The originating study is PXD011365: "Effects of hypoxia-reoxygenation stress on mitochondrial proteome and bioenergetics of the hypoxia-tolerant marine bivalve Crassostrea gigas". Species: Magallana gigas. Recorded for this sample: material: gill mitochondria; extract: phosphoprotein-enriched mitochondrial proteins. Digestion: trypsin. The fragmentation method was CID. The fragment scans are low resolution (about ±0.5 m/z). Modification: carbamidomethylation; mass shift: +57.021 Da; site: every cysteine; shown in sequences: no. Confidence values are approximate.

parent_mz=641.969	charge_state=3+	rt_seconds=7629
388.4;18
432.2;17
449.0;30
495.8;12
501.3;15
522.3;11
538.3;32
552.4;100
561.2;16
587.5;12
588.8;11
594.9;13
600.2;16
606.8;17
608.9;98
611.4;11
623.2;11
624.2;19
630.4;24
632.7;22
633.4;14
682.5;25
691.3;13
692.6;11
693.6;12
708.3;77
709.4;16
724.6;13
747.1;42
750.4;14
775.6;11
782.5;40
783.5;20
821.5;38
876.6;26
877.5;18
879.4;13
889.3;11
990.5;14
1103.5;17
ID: DHSYPFENLIFEGGGNK
Confidence: 99%
Elemental formula: C87H122N22O28
Monoisotopic mass: 1922.8799 Da
Explained intensity: 55%
Cleavages seen: 8 of 16
Residues whose order the peaks leave open: D1-P5, F6-N8, G14-N16
Annotation:
ion	m/z
b9++	552.4
b10++	608.9
y7	708.3
b12++	747.1
y8	821.5
b11++	682.5
y5	432.2
b9	1103.5
y6	561.2
b5	600.2
y7 M+1	709.4
b8	990.5
y7-NH3	691.3
b8++	495.8
b13++	775.6
b16++	889.3